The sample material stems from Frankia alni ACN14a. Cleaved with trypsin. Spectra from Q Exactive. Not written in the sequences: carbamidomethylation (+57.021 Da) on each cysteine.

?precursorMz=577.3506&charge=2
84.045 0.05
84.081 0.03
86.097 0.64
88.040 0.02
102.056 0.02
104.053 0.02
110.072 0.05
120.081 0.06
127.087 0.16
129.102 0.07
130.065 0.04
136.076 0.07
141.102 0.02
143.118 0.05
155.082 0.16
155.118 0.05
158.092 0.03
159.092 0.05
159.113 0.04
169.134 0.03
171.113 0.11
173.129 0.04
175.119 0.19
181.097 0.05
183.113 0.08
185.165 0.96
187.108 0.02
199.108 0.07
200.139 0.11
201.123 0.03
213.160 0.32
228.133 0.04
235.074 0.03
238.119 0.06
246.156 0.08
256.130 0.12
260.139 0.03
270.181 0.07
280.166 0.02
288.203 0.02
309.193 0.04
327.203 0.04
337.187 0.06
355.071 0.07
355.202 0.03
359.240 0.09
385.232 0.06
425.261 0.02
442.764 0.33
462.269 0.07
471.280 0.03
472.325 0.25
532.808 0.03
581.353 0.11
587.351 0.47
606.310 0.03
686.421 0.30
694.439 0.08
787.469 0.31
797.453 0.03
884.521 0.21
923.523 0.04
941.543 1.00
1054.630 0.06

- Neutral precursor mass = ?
  Evaluating 2 × (m/z − 1.00728) gives 1152.687 Da.

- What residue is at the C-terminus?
  R, arginine.

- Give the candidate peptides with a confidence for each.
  {"VLGPTVDLLAR": 0.99}

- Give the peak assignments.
  86.10 (L/I immonium) | 88.04 (D immonium) | 127.09 (int. GP-28) | 143.12 (int. LG-28) | 155.08 (int. GP) | 158.09 (y1-17) | 171.11 (int. LG) | 173.13 (int. TV-28) | 175.12 (y1) | 181.10 (int. PT-18) | 183.11 (int. TV-18) | 185.17 (a2) | 199.11 (int. PT) | 201.12 (int. TV) | 213.16 (b2) | 238.12 (int. GPT-18) | 246.16 (y2) | 256.13 (int. GPT) | 270.18 (b3) | 359.24 (y3) | 385.23 (y7-18^2+) | 442.76 (y8^2+) | 462.27 (y9-18^2+) | 471.28 (y9^2+) | 472.33 (y4) | 587.35 (y5) | 686.42 (y6) | 787.47 (y7) | 884.52 (y8) | 923.52 (y9-18) | 941.54 (y9) | 1054.63 (y10)

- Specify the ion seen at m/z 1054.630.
  m/z: 1054.630 | Ion: y10 | Description: the last 10 residues (LGPTVDLLAR), charge 1+